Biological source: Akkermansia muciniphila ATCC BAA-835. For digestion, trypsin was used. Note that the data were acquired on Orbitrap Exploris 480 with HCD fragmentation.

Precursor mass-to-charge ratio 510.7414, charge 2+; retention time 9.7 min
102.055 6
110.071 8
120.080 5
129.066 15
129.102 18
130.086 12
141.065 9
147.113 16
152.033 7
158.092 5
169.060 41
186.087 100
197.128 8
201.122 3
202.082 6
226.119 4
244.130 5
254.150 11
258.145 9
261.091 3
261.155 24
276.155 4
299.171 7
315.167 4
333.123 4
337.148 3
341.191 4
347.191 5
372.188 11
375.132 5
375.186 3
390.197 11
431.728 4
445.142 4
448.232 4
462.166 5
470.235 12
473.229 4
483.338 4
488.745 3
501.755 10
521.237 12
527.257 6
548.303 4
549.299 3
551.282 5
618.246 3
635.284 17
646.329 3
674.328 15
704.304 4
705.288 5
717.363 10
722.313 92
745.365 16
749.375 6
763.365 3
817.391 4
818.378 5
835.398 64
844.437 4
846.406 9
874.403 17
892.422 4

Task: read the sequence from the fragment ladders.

The precursor m/z of 510.7414 at charge 2+ translates to a neutral mass of 1019.468 Da.

y ladder, starting at 19.018 for water plus a proton, read from the C-terminus:
y1 147.113: +128.095 = K
y2 261.155: +114.042 = N
y3 390.197: +129.042 = E
y4 521.237: +131.040 = M
y5 635.284: +114.047 = N
y6 722.313: +87.029 = S
y7 835.398: +113.085 = L/I
From the final y ion to the full peptide (MH+): 185.08 = perhaps A + N, or G + Q (order unknown)

b series (read from the N-terminus; start 1.007, a proton):
b2 186.087: +185.080 = perhaps A + N, or G + Q (order unknown)
b3 299.171: +113.084 = L/I

These steps get as far as (185.080 Da)LSNMENK, leaving the gaps open. L = Leu or Ile.

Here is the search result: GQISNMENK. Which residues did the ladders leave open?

GQ accounts for the 185.080 gap (calc. 185.080).
The whole peptide comes to 1019.471 Da, against 1019.468 measured.

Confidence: high, 99%
Peak annotations:
147.113	y1
261.155	y2
390.197	y3
521.237	y4
635.284	y5
722.313	y6
835.398	y7
186.087	b2
299.171	b3
129.102	y1-H2O
130.086	y1-NH3
244.130	y2-NH3
372.188	y3-H2O
704.304	y6-H2O
705.288	y6-NH3
817.391	y7-H2O
818.378	y7-NH3
473.229	y8-H2O 2+
169.060	b2-NH3
158.092	a2
201.122	int. IS
202.082	int. SN
261.091	int. ME
315.167	int. ISN
333.123	int. SNM
375.132	int. NME
462.166	int. SNME
102.055	imm E